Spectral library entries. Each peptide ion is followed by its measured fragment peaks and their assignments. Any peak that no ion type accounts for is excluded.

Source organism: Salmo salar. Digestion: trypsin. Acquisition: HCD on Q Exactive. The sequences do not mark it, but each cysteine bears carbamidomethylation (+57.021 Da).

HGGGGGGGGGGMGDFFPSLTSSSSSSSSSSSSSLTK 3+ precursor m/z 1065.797
120.08 = 999 imm(F)
1305.51 = 335 b16+
1158.43 = 202 b15+
280.17 = 187 PSL-H2O internal
1011.37 = 186 b14+
167.08 = 176 PS-H2O internal
248.16 = 159 y2+
185.09 = 138 PS internal
399.22 = 135 PSLT internal
1057.50 = 133 y11+
708.28 = 132 b11+
709.38 = 121 y7+
448.28 = 112 y4+
883.43 = 109 y9+
970.46 = 106 y10+
157.06 = 96 SS-H2O internal
147.11 = 94 y1+
1144.53 = 94 y12+
129.10 = 93 y1-H2O+
622.34 = 91 y6+
796.40 = 90 y8+
157.10 = 88 PS-CO internal
506.19 = 86 b14++
945.94 = 82 y20++
839.32 = 81 b12+
535.31 = 79 y5+
1492.64 = 76 y16+
298.18 = 74 PSL internal
579.72 = 66 b15++
1318.59 = 64 y14+
1231.57 = 60 y13+
651.26 = 59 b10+
104.05 = 57 imm(M)
497.18 = 57 b14-H2O++
420.16 = 54 b12++
1277.50 = 51 a16+
653.26 = 51 b16++
130.09 = 46 y1-NH3+
594.24 = 45 b9+
1405.60 = 44 y15+
361.25 = 43 y3+
175.07 = 42 SS internal
570.71 = 42 b15-H2O++
1287.48 = 39 b16-H2O+
304.10 = 39 MGD internal
644.25 = 39 b16-H2O++
Confidence in the match: 99%

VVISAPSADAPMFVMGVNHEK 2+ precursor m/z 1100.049
199.14 = 999 b2+
171.15 = 602 a2+
1288.62 = 458 y11+
371.16 = 401 PSAD internal
254.15 = 333 ISA-H2O internal
1729.80 = 280 y16+
381.25 = 274 b4-H2O+
865.39 = 268 y16++
258.14 = 252 y2-H2O+
442.19 = 211 PSADA internal
183.11 = 196 IS-H2O internal
683.34 = 179 y6+
527.26 = 175 y4+
452.29 = 168 b5-H2O+
814.38 = 168 y7+
312.23 = 160 b3+
238.12 = 156 SAP-H2O internal
1359.63 = 133 y12+
913.45 = 127 y8+
644.81 = 123 y11++
185.09 = 122 PS internal
256.13 = 122 SAP internal
213.16 = 121 VI internal
201.12 = 121 IS internal
371.23 = 121 VISA internal
1474.66 = 120 y13+
272.16 = 119 ISA internal
399.26 = 115 b4+
900.92 = 90 y17++
159.08 = 86 SA internal
252.11 = 83 NH internal
110.07 = 79 imm(H)
376.16 = 79 PMF internal
413.22 = 78 y3+
167.08 = 75 PS-H2O internal
147.11 = 65 y1+
1060.51 = 62 y9+
274.10 = 59 SAD internal
Confidence in the match: 99%